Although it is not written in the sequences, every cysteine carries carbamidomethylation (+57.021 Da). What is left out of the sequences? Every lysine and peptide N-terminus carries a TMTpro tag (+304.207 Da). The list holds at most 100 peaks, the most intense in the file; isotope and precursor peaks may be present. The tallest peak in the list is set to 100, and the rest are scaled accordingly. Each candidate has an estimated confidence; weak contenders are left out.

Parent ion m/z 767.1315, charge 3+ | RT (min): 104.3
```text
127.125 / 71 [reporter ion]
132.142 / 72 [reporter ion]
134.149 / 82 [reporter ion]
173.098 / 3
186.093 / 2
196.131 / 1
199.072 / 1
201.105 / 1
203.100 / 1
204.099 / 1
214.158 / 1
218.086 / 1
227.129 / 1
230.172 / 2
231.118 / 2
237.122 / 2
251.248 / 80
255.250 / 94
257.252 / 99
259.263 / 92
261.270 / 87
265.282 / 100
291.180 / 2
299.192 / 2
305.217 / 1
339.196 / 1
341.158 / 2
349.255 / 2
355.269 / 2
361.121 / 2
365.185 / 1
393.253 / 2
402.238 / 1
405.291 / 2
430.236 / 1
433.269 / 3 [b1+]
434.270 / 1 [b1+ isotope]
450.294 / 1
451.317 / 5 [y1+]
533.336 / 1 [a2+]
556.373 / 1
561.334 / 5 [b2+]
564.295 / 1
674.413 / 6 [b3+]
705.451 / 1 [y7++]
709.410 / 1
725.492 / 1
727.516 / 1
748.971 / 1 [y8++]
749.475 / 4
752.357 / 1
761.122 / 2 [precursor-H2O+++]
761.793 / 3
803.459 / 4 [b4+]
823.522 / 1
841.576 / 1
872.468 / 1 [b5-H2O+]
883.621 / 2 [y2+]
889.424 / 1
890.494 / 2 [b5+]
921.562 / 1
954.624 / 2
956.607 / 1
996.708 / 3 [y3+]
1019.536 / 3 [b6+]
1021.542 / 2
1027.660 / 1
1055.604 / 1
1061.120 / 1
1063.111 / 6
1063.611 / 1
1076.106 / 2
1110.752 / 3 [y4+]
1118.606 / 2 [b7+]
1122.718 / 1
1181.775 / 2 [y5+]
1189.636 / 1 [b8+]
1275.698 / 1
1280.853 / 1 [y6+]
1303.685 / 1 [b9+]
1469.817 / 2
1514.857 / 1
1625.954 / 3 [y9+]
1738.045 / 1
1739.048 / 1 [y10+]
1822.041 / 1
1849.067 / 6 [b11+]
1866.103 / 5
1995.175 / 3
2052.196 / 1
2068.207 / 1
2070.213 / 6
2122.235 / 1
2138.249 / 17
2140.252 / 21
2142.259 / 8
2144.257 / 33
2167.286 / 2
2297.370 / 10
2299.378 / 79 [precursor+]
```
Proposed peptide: QQIESEVANLKK
Reliability: 0.90
Calculated monoisotopic mass: 2298.3729 Da
Mass error: -0.1 ppm
Share of listed intensity explained: 33%
Protein match: COP9 signalosome complex subunit 7a (Cops7a, G3GUN6)
Residues: 207-218
Protein's organism: Cricetulus griseus
Order taken from the database: none

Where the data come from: The sample material stems from Cricetulus griseus. Sample conditions: run type: fraction series; strain: CHO-K1 GS; material: cells; extract: tryptic peptides, high pH reversed-phase fraction; fraction: fraction 3. Enzymatic digestion was performed using trypsin. MS used: timsTOF Pro.